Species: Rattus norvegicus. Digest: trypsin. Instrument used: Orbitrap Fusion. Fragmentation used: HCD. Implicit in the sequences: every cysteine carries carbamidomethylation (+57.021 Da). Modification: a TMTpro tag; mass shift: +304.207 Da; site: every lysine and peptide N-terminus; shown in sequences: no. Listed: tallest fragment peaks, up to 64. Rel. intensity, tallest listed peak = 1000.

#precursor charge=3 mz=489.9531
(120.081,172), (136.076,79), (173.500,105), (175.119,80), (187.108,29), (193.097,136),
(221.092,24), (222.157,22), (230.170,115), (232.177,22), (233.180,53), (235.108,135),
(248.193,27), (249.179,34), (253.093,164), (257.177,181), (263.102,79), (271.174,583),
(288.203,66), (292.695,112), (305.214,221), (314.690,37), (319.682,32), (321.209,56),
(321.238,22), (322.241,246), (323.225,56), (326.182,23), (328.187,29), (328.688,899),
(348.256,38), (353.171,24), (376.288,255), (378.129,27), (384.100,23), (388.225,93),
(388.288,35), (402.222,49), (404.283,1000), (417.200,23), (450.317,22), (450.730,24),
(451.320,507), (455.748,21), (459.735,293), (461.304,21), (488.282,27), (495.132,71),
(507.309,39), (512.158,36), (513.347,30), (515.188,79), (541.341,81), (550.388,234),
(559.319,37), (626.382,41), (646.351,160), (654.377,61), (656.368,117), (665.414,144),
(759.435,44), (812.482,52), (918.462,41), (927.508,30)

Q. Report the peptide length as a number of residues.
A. It has 7 residues.

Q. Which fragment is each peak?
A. 451.320 = y1; 550.388 = y2; 665.414 = y3; 812.482 = y4; 927.508 = y5; 404.283 = b1; 541.341 = b2; 271.174 = b2 2+; 656.368 = b3; 328.688 = b3 2+; 402.222 = b4 2+; 918.462 = b5; 459.735 = b5 2+; 455.748 = y5-NH3 2+; 319.682 = b3-H2O 2+; 450.730 = b5-H2O 2+; 376.288 = a1; 513.347 = a2; 235.108 = internal-DF-CO; 253.093 = internal-HD; 263.102 = internal-DF; 378.129 = internal-DFD; 515.188 = internal-HDFD; 120.081 = Imm-F; 305.214 = cleaved tag

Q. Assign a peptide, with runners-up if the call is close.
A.
#1 VHDFDVK [99%]